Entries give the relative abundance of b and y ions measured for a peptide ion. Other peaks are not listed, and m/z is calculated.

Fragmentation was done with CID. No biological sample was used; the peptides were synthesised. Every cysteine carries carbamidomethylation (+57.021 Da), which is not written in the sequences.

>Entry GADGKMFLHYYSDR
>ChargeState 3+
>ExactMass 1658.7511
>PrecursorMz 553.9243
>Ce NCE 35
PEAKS
* m/z: 175.12 int: 100 ann: y1
* m/z: 244.09 int: 40 ann: b3
* m/z: 301.11 int: 50 ann: b4
* m/z: 352.16 int: 20 ann: y5++
* m/z: 377.18 int: 100 ann: y3
* m/z: 420.69 int: 320 ann: y6++
* m/z: 429.21 int: 30 ann: b5
* m/z: 477.23 int: 80 ann: y7++
* m/z: 479.23 int: 400 ann: b9++
* m/z: 540.24 int: 560 ann: y4
* m/z: 560.25 int: 90 ann: b6
* m/z: 616.28 int: 230 ann: y9++
* m/z: 642.30 int: 30 ann: b11++
* m/z: 680.33 int: 140 ann: y10++
* m/z: 685.81 int: 20 ann: b12++
* m/z: 703.30 int: 1000 ann: y5
* m/z: 707.32 int: 70 ann: b7
* m/z: 708.84 int: 270 ann: y11++
* m/z: 743.33 int: 400 ann: b13++
* m/z: 766.35 int: 510 ann: y12++
* m/z: 820.40 int: 400 ann: b8
* m/z: 840.36 int: 130 ann: y6
* m/z: 953.45 int: 30 ann: y7
* m/z: 957.46 int: 50 ann: b9
* m/z: 1100.52 int: 20 ann: y8

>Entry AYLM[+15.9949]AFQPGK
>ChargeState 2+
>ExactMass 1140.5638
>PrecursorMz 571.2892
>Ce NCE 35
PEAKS
* m/z: 204.13 int: 50 ann: y2
* m/z: 235.11 int: 130 ann: b2
* m/z: 301.19 int: 1000 ann: y3
* m/z: 348.19 int: 80 ann: b3
* m/z: 397.70 int: 30 ann: y7++
* m/z: 429.25 int: 160 ann: y4
* m/z: 454.24 int: 830 ann: y8++
* m/z: 495.23 int: 150 ann: b4
* m/z: 535.77 int: 130 ann: y9++
* m/z: 576.31 int: 50 ann: y5
* m/z: 647.35 int: 300 ann: y6
* m/z: 713.33 int: 270 ann: b6
* m/z: 794.39 int: 350 ann: y7
* m/z: 841.39 int: 960 ann: b7
* m/z: 907.47 int: 230 ann: y8
* m/z: 938.44 int: 20 ann: b8
* m/z: 995.47 int: 30 ann: b9

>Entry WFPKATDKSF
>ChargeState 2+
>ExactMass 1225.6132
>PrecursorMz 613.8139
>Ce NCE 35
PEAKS
* m/z: 253.12 int: 60 ann: y2
* m/z: 334.15 int: 160 ann: b2
* m/z: 334.67 int: 30 ann: y6++
* m/z: 381.21 int: 40 ann: y3
* m/z: 398.71 int: 10 ann: y7++
* m/z: 431.21 int: 30 ann: b3
* m/z: 447.24 int: 370 ann: y8++
* m/z: 487.76 int: 40 ann: b8++
* m/z: 496.24 int: 70 ann: y4
* m/z: 520.77 int: 50 ann: y9++
* m/z: 531.27 int: 280 ann: b9++
* m/z: 559.30 int: 20 ann: b4
* m/z: 597.29 int: 50 ann: y5
* m/z: 630.34 int: 20 ann: b5
* m/z: 668.33 int: 70 ann: y6
* m/z: 731.39 int: 20 ann: b6
* m/z: 796.42 int: 40 ann: y7
* m/z: 846.41 int: 80 ann: b7
* m/z: 893.47 int: 1000 ann: y8
* m/z: 974.51 int: 170 ann: b8
* m/z: 1040.54 int: 20 ann: y9
* m/z: 1061.54 int: 20 ann: b9

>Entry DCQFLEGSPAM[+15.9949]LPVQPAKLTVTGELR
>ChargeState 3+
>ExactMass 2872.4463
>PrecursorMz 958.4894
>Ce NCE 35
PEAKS
* m/z: 276.06 int: 10 ann: b2
* m/z: 404.12 int: 30 ann: b3
* m/z: 474.27 int: 10 ann: y4
* m/z: 551.19 int: 90 ann: b4
* m/z: 575.31 int: 30 ann: y5
* m/z: 592.85 int: 70 ann: y11++
* m/z: 656.88 int: 10 ann: y12++
* m/z: 664.28 int: 90 ann: b5
* m/z: 674.38 int: 20 ann: y6
* m/z: 706.42 int: 10 ann: y13++
* m/z: 754.94 int: 240 ann: y14++
* m/z: 775.43 int: 60 ann: y7
* m/z: 793.32 int: 150 ann: b6
* m/z: 811.49 int: 80 ann: y15++
* m/z: 850.34 int: 40 ann: b7
* m/z: 885.00 int: 40 ann: y16++
* m/z: 888.51 int: 40 ann: y8
* m/z: 920.52 int: 100 ann: y17++
* m/z: 937.37 int: 320 ann: b8
* m/z: 969.05 int: 310 ann: y18++
* m/z: 1012.56 int: 230 ann: y19++
* m/z: 1041.07 int: 1000 ann: y20++
* m/z: 1050.02 int: 10 ann: b19++
* m/z: 1087.65 int: 10 ann: y10
* m/z: 1105.46 int: 650 ann: b10
* m/z: 1150.08 int: 30 ann: b21++
* m/z: 1162.14 int: 380 ann: y22++
* m/z: 1184.70 int: 50 ann: y11
* m/z: 1200.60 int: 20 ann: b22++
* m/z: 1229.11 int: 10 ann: b23++
* m/z: 1235.67 int: 230 ann: y23++
* m/z: 1252.50 int: 30 ann: b11
* m/z: 1293.63 int: 10 ann: b24++
* m/z: 1299.70 int: 50 ann: y24++
* m/z: 1365.58 int: 40 ann: b12
* m/z: 1508.88 int: 20 ann: y14
* m/z: 1689.76 int: 20 ann: b15

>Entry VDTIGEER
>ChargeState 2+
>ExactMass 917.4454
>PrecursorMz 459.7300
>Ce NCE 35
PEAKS
* m/z: 175.12 int: 20 ann: y1
* m/z: 215.10 int: 220 ann: b2
* m/z: 304.16 int: 80 ann: y2
* m/z: 316.15 int: 160 ann: b3
* m/z: 352.68 int: 110 ann: y6++
* m/z: 410.20 int: 10 ann: y7++
* m/z: 429.23 int: 180 ann: b4
* m/z: 433.20 int: 70 ann: y3
* m/z: 486.26 int: 20 ann: b5
* m/z: 490.23 int: 1000 ann: y4
* m/z: 603.31 int: 230 ann: y5
* m/z: 615.30 int: 30 ann: b6
* m/z: 704.36 int: 600 ann: y6
* m/z: 744.34 int: 20 ann: b7
* m/z: 819.38 int: 80 ann: y7

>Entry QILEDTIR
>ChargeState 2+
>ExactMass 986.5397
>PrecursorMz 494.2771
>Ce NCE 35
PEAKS
* m/z: 175.12 int: 120 ann: y1
* m/z: 242.15 int: 130 ann: b2
* m/z: 288.20 int: 130 ann: y2
* m/z: 355.23 int: 60 ann: b3
* m/z: 373.71 int: 860 ann: y6++
* m/z: 389.25 int: 230 ann: y3
* m/z: 484.28 int: 110 ann: b4
* m/z: 504.28 int: 1000 ann: y4
* m/z: 599.30 int: 30 ann: b5
* m/z: 633.32 int: 730 ann: y5
* m/z: 746.40 int: 510 ann: y6

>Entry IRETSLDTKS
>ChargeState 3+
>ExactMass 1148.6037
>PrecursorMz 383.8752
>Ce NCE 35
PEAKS
* m/z: 225.61 int: 60 ann: y4++
* m/z: 234.14 int: 20 ann: y2
* m/z: 250.65 int: 20 ann: b4++
* m/z: 270.19 int: 30 ann: b2
* m/z: 282.16 int: 380 ann: y5++
* m/z: 294.16 int: 110 ann: b5++
* m/z: 325.67 int: 40 ann: y6++
* m/z: 335.19 int: 170 ann: y3
* m/z: 350.70 int: 390 ann: b6++
* m/z: 399.24 int: 30 ann: b3
* m/z: 408.22 int: 210 ann: b7++
* m/z: 440.72 int: 20 ann: y8++
* m/z: 450.22 int: 1000 ann: y4
* m/z: 458.74 int: 20 ann: b8++
* m/z: 500.28 int: 50 ann: b4
* m/z: 518.77 int: 20 ann: y9++
* m/z: 522.79 int: 70 ann: b9++
* m/z: 563.30 int: 160 ann: y5
* m/z: 587.31 int: 350 ann: b5
* m/z: 650.34 int: 20 ann: y6
* m/z: 700.40 int: 30 ann: b6

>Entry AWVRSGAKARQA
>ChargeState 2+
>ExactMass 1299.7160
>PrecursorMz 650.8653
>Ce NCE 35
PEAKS
* m/z: 258.12 int: 158 ann: b2
* m/z: 357.19 int: 53 ann: b3
* m/z: 374.21 int: 26 ann: y3
* m/z: 428.74 int: 26 ann: b8++
* m/z: 445.25 int: 66 ann: y4
* m/z: 464.26 int: 79 ann: b9++
* m/z: 472.77 int: 39 ann: y9++
* m/z: 513.29 int: 250 ann: b4
* m/z: 522.31 int: 145 ann: y10++
* m/z: 542.31 int: 803 ann: b10++
* m/z: 573.35 int: 92 ann: y5
* m/z: 600.33 int: 53 ann: b5
* m/z: 606.34 int: 631 ann: b11++
* m/z: 615.35 int: 1000 ann: y11++
* m/z: 644.38 int: 39 ann: y6
* m/z: 701.41 int: 132 ann: y7
* m/z: 728.38 int: 79 ann: b7
* m/z: 788.44 int: 368 ann: y8
* m/z: 856.48 int: 105 ann: b8
* m/z: 927.52 int: 184 ann: b9
* m/z: 944.54 int: 79 ann: y9

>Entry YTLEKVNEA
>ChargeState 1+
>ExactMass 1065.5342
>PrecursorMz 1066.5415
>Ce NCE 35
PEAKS
* m/z: 432.21 int: 20 ann: y4
* m/z: 507.24 int: 200 ann: b4
* m/z: 560.30 int: 140 ann: y5
* m/z: 635.34 int: 150 ann: b5
* m/z: 689.35 int: 120 ann: y6
* m/z: 734.41 int: 910 ann: b6
* m/z: 802.43 int: 130 ann: y7
* m/z: 848.45 int: 260 ann: b7
* m/z: 977.49 int: 1000 ann: b8